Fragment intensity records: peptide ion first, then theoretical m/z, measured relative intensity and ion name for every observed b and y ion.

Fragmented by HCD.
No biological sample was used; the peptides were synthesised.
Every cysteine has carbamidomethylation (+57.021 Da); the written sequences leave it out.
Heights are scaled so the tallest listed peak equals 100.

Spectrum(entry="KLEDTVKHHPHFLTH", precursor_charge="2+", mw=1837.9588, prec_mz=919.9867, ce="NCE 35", mz=[156.077,751.389,257.124,1088.585,517.277,370.208,486.256,686.372,1025.506,654.336,888.448,842.452,735.386,371.229,791.928,814.467,1153.601,951.526,242.186,587.304,855.939,799.397], intensity=[100,79,54,37,29,26,26,21,21,17,17,16,15,14,12,12,12,11,7,7,7,5], ion=["y1","y6","y2","b9","y4","y3","b4","b6","y8","y5","y7","b14++","b12++","b3","b13++","b7","y9","b8","b2","b5","y14++","y13++"])

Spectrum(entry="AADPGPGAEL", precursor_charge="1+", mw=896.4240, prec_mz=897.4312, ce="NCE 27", mz=[640.330,486.256,637.294,766.337,755.357,509.235,543.277,355.161,412.183,566.257,258.108], intensity=[100,36,23,16,14,13,9,7,5,5,2], ion=["y7","y5","b8","b9","y8","b6","y6","b4","b5","b7","b3"])

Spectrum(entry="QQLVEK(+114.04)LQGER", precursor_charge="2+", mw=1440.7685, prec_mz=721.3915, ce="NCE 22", mz=[973.506,1185.659,1072.575,361.183,844.464,602.326,489.242,257.124,593.333,175.119,1081.600,370.208,469.277,657.362,536.791,953.541,487.257,598.320,840.457,304.162,1267.664], intensity=[100,60,56,55,44,42,37,33,20,18,18,17,16,14,12,12,9,9,8,6,5], ion=["y7","y9","y8","y3","y6","y5","y4","b2","y9++","y1","b8","b3","b4","y10++","y8++","b7","y7++","b5","b6","y2","b10"])

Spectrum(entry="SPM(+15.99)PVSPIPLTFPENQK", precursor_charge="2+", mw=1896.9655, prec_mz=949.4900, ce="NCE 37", mz=[615.310,1073.563,762.378,389.214,1283.699,863.426,185.092,528.249,332.127,1370.731,429.180,147.113,275.171,518.257,825.417,976.510,1186.647,1566.853], intensity=[100,47,20,16,13,11,10,9,8,8,3,2,2,2,2,2,2,2], ion=["y5","y9","y6","y3","y11","y7","b2","b5","b3","y12","b4","y1","y2","y4","b8","y8","y10","y14"])

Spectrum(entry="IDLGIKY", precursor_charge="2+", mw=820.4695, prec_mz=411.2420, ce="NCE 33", mz=[310.176,229.118,708.393,593.366,480.282,399.224,182.081,423.260,297.186], intensity=[100,52,39,29,27,14,9,7,2], ion=["y2","b2","y6","y5","y4","b4","y1","y3","y5++"])

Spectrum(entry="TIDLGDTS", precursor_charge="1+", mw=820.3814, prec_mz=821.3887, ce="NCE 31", mz=[330.166,215.139,492.230,207.098,615.298,443.250,500.271,716.346,607.257], intensity=[100,29,9,7,5,4,4,4,3], ion=["b3","b2","y5","y2","b6","b4","b5","b7","y6"])

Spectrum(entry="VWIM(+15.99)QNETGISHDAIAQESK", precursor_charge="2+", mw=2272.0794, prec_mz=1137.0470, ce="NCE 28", mz=[562.283,994.473,1085.522,937.931,286.155,746.404,1255.628,399.239,491.246,1356.675,234.145,363.187,675.367,861.431,998.490,1599.761], intensity=[100,100,78,67,56,44,44,33,33,33,22,22,22,22,22,22], ion=["y5","y18++","y10","y17++","b2","y7","y12","b3","y4","y13","y2","y3","y6","y8","y9","y15"])

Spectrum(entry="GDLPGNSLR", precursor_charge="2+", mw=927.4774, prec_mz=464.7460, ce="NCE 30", mz=[643.352,322.180,546.299,489.278,173.056,175.119,378.722,286.140,375.235,756.436,288.203], intensity=[100,85,32,6,4,4,4,3,3,2,1], ion=["y6","y6++","y5","y4","b2","y1","y7++","b3","y3","y7","y2"])

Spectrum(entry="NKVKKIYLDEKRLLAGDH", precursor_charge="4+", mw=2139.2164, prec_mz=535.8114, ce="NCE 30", mz=[633.367,715.375,633.844,577.302,455.267,662.390,156.077,600.344,771.917,519.788,356.247,243.145,557.646,477.253,342.214,437.779,835.965,616.356,299.705,514.947,551.835,625.330,494.321,676.065,598.404,399.162,680.403,328.125,346.861,711.488,271.104,422.898,385.204,512.246,900.012,470.309], intensity=[100,82,66,65,60,54,53,45,35,34,31,22,22,21,20,20,20,18,15,13,13,13,12,12,10,9,7,5,5,5,4,4,3,3,3,2], ion=["y16+++","y12++","y11++","y10++","y8++","b17+++","y1","y15+++","y13++","y9++","b6++","b2","y14+++","y12+++","b3","b7++","y14++","b10++","b5++","y13+++","b9++","y6","b8++","y17+++","b5","y4","b11++","y3","y9+++","b6","y2","y11+++","y10+++","y5","y15++","b4"])

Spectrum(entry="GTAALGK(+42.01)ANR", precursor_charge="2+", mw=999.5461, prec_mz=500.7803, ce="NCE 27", mz=[587.326,700.410,301.151,771.447,350.709,842.484,230.114,360.199,530.305,414.235,421.746,159.076,289.162], intensity=[100,50,24,23,12,12,10,10,10,8,5,4,4], ion=["y5","y6","b4","y7","y6++","y8","b3","y3","y4","b5","y8++","b2","y2"])

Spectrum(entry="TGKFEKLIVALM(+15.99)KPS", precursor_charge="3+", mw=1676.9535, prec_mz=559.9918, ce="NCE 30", mz=[662.354,203.103,761.423,459.276,402.734,591.317,804.461,478.233,331.198,563.282,691.377,917.545,508.811,544.329,381.215,434.240,696.402,874.507,159.076,296.162,287.171,331.681,346.192,674.389,760.449,1016.614,600.871,738.436,437.757,622.868,1087.651,106.050,558.346,788.960,987.591,1200.735,1347.771], intensity=[100,75,71,60,56,52,46,32,29,26,25,24,23,18,15,13,13,13,12,12,11,7,7,6,6,6,5,5,4,4,4,3,3,3,3,3,2], ion=["y6","y2","y7","b8++","b7++","y5","b7","y4","y3","b5","b6","b8","b9++","b10++","y7++","b4","y12++","y8","b2","y5++","b3","y6++","b6++","b12++","y13++","b9","b11++","b13++","y8++","y11++","b10","y1","y10++","y14++","y9","b11","b12"])

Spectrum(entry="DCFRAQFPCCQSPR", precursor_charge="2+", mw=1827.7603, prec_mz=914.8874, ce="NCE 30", mz=[857.374,904.376,925.398,1250.541,1051.445,276.065,579.234,1179.503,777.359,272.172,1557.603,175.119,650.271,778.330,779.305,1470.571], intensity=[100,22,15,11,8,7,6,6,5,4,4,3,3,2,2,2], ion=["y13++","y7","b7","y10","y8","b2","b4","y9","y12++","y2","b12","y1","b5","b6","b12++","b11"])